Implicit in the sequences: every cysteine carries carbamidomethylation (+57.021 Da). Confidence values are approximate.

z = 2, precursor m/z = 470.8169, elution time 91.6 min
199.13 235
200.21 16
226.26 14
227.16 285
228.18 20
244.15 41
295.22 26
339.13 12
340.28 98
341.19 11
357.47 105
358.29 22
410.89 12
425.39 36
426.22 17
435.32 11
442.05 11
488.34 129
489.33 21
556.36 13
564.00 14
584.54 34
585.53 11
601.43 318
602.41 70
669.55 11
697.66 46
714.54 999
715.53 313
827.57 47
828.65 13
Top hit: LLILMLPK (0.99)
Modified residues: none; Mass error: +0.2 ppm; Intensity explained: 92%; Protein: Peptide chain release factor 1 (prfA, Q601F9); Protein's organism: Mesomycoplasma hyopneumoniae; Measured neutral mass: 939.619 Da
Identified fragments:
| m/z | ion |
|---|---|
| 199.13 | a2 |
| 227.16 | b2 or y2-NH3 |
| 244.15 | y2 |
| 340.28 | b3 |
| 357.47 | y3 |
| 358.29 | y3+i |
| 425.39 | a4 |
| 488.34 | y4 |
| 489.33 | y4+i |
| 601.43 | y5 |
| 602.41 | y5+i |
| 697.66 | b6 |
| 714.54 | y6 |
| 715.53 | y6+i |
| 827.57 | y7 |
| 828.65 | y7+i |

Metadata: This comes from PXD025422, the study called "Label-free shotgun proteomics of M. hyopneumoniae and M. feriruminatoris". Species in the dataset: Mesomycoplasma hyopneumoniae 232 and Mycoplasma feriruminatoris. Recorded for this sample: strain: 232; material: cells; medium: Hayflick medium without glucose with 0.5% sodium pyruvate; time: 48 h growth. Proteolysis: trypsin. Peptides were fragmented with CID and the spectra were recorded on LTQ Orbitrap Velos. Fragments were measured at unit resolution, so match them within 0.5 m/z.